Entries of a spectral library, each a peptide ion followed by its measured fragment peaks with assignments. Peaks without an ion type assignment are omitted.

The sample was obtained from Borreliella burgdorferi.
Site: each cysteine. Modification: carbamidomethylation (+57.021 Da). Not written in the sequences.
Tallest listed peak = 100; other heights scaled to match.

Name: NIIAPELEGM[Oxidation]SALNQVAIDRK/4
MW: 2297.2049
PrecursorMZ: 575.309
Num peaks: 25
129.102 19 y1-H2O
200.140 100 a2
227.103 24 PE internal
228.135 59 b2
298.140 12 APE internal
303.215 20 y2
340.188 15 PEL internal
341.219 28 b3
412.257 25 b4
418.242 13 y3
469.231 12 PELE internal
531.326 22 y4
602.363 65 y5
607.848 27 y11²⁺
629.661 14 y17³⁺
638.352 12 b6
677.878 15 y13-CH4SO²⁺
701.432 33 y6
709.876 36 y13²⁺
774.396 12 y14²⁺
829.490 22 y7
943.533 35 y8
943.987 12 y17²⁺
1056.616 20 y9
1214.688 12 y11
Match confidence: 99%